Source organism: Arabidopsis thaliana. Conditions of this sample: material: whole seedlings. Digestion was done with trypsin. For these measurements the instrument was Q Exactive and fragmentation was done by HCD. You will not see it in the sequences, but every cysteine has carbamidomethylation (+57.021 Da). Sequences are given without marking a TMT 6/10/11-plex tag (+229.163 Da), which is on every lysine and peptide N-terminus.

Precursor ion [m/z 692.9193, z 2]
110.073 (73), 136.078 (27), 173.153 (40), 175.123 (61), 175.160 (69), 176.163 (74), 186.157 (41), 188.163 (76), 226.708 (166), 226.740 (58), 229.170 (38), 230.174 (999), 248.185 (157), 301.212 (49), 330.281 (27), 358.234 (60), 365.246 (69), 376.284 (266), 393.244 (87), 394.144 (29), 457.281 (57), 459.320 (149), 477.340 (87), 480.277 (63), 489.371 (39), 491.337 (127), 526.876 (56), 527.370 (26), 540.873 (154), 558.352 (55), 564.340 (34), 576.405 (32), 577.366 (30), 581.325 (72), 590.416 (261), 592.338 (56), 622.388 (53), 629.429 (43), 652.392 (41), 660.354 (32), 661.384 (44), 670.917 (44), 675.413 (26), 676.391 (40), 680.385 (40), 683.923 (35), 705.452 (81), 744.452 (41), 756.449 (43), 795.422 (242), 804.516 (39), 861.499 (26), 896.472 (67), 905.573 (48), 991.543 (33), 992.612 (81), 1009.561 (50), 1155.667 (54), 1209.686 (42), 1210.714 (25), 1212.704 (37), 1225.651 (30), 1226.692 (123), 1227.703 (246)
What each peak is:
y1+: 376.28
y2+: 489.37
y3+: 590.42
y4+: 705.45
y5+: 804.52
y6+: 905.57
y7+: 992.61
b1+: 393.24
b2+: 480.28
b3+: 581.33
b4+: 680.39
b5+: 795.42
b6+: 896.47
b7+: 1009.56
b7-H2O+: 991.54
a1+: 365.25
a4+: 652.39
precursor-H2O++: 683.92
Y immonium: 136.08
tag ion: 230.17
Proposed sequence: YSTVDTLK
Confidence in the match: confident, 99%
PTMs: only the fixed ones; Calculated monoisotopic mass: 1383.8015 Da; Precursor mass error: +16.3 ppm; Share of listed intensity explained: 48%; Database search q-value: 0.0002; Measured neutral mass: 1383.824 Da; Residues the ladder does not order: none